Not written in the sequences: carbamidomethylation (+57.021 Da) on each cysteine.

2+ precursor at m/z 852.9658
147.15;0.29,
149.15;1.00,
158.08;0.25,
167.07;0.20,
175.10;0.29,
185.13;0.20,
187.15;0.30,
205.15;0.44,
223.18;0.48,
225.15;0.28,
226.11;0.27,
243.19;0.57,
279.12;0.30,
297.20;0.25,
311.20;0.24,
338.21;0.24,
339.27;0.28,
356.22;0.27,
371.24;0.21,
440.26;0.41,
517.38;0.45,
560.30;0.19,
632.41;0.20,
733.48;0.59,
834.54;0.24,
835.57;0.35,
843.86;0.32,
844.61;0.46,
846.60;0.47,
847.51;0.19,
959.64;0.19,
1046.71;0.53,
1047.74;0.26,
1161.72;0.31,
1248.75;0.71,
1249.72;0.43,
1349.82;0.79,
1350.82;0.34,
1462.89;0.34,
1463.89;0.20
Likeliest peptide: QNLTSDSLITDTLRK
Estimated confidence: very high
PTMs: none | Calculated monoisotopic mass: 1703.9054 Da | Share of listed intensity explained: 60% | Backbone bonds with an ion: 11 of 14 | Protein match: fructose-bisphosphatase (1F7.270, Q586C9) | Location: 4-18 | Species: Trypanosoma brucei | Stretches of unproven order: Q1-N2, T12-R14
Fragment annotation: 147.15 [y1], 517.38 [y4], 632.41 [y5], 733.48 [y6], 846.60 [y7], 959.64 [y8], 1046.71 [y9], 1161.72 [y10], 1248.75 [y11], 1349.82 [y12], 1462.89 [y13], 243.19 [b2], 356.22 [b3], 225.15 [b2-H2O], 338.21 [b3-H2O], 339.27 [b3-NH3], 440.26 [b4-NH3], 843.86 [precursor-H2O++], 847.51 [y7 iso1], 1047.74 [y9 iso1], 1249.72 [y11 iso1], 1350.82 [y12 iso1], 1463.89 [y13 iso1]

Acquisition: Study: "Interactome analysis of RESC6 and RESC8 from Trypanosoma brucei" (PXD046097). Sample origin: Trypanosoma brucei. Sample details: strain: procyclic form 29-13; material: mitochondrial extract; extract: streptavidin pulldown of biotinylated proteins; genotype: parental (no TurboID). Enzymatic digestion was performed using trypsin. Fragmentation: HCD; instrument: Orbitrap Fusion Lumos. Expect fragment mass errors of up to 0.5 m/z.